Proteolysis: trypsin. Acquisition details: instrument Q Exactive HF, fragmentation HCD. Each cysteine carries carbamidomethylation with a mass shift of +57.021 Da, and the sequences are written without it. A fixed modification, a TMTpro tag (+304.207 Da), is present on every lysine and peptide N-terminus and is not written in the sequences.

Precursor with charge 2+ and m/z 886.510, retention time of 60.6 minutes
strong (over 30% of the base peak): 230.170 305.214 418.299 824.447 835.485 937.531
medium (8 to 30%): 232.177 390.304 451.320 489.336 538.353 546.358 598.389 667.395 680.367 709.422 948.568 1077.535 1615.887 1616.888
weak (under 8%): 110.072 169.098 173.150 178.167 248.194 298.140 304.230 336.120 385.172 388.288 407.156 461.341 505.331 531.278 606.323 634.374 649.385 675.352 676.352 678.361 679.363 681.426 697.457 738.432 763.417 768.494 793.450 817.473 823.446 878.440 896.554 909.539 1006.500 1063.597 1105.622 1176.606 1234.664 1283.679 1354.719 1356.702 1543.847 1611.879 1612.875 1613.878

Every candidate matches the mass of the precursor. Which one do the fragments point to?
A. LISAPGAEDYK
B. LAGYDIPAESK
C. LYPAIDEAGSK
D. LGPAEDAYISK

B, peptide LAGYDIPAESK.

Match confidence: 0.99
Peak annotations: 169.098 -> int PA, 298.140 -> int PAE, 305.214 -> whole tag, 336.120 -> int GYD, 385.172 -> int PAES, 390.304 -> a1, 407.156 -> int AGYD, 418.299 -> b1, 451.320 -> y1, 461.341 -> a2, 489.336 -> b2, 538.353 -> y2, 546.358 -> b3, 649.385 -> y3-18, 667.395 -> y3, 681.426 -> a4, 709.422 -> b4, 738.432 -> y4, 817.473 -> y5-18, 824.447 -> b5, 835.485 -> y5, 909.539 -> a6, 937.531 -> b6, 948.568 -> y6, 1063.597 -> y7, 1105.622 -> b8, 1234.664 -> b9, 1283.679 -> y9, 1354.719 -> y10